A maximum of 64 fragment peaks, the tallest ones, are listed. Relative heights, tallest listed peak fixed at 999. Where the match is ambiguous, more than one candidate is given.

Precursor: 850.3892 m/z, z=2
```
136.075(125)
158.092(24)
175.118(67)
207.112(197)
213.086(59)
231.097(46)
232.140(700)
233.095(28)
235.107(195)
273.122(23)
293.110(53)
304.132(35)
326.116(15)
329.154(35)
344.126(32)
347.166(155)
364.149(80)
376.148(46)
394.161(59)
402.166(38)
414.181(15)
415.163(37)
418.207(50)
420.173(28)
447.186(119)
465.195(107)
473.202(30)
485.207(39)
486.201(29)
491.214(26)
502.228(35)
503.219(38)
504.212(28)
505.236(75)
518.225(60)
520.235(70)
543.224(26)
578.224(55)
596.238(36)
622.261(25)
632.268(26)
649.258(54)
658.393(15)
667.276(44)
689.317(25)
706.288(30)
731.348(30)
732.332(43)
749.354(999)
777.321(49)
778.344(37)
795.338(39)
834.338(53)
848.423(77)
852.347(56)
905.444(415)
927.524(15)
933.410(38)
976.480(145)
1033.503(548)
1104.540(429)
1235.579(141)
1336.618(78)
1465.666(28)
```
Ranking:
* AYETMAGAGVPFSAN(deam)GR | 0.99
Modified residues: deamidation on N15 | Matched intensity: 90% | Bond coverage: 14 of 16 | Protein match: Metastasis-associated protein MTA2 (MTA2, O94776) | Position in protein: 561-577 | Precursor neutral mass: 1698.764 Da | Stretches of unproven order: A1-Y2, P11-F12
Ions assigned: imm Y at 136.08, y1-NH3 at 158.09, y1 at 175.12, a2 at 207.11, internal ET-H2O at 213.09, internal ET at 231.10, y2 at 232.14, internal TM at 233.10, b2 at 235.11, internal YE at 293.11, internal TMA at 304.13, y3-H2O at 329.15, y3 at 347.17, b3 at 364.15, internal YET-H2O at 376.15, internal YET at 394.16, y4 at 418.21, b4-H2O at 447.19, b4 at 465.20, y5 at 505.24, internal PFSAN(deam) at 518.23, b5-H2O at 578.22, b5 at 596.24, b6-H2O at 649.26, b6 at 667.28, b7-H2O at 706.29, y7-H2O at 731.35, y7-NH3 at 732.33, y7 at 749.35, b8-H2O at 777.32, b8 at 795.34, b9-H2O at 834.34, y8 at 848.42, b9 at 852.35, y9 at 905.44, b10-H2O at 933.41, y10 at 976.48, y11 at 1033.50, y12 at 1104.54, y13 at 1235.58, y14 at 1336.62, y15 at 1465.67

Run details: The sample comes from Homo sapiens. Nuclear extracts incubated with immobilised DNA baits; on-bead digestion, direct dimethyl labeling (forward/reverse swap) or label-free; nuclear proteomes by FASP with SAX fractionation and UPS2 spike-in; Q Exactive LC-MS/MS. The peptides result from digestion with trypsin. The method of fragmentation was HCD.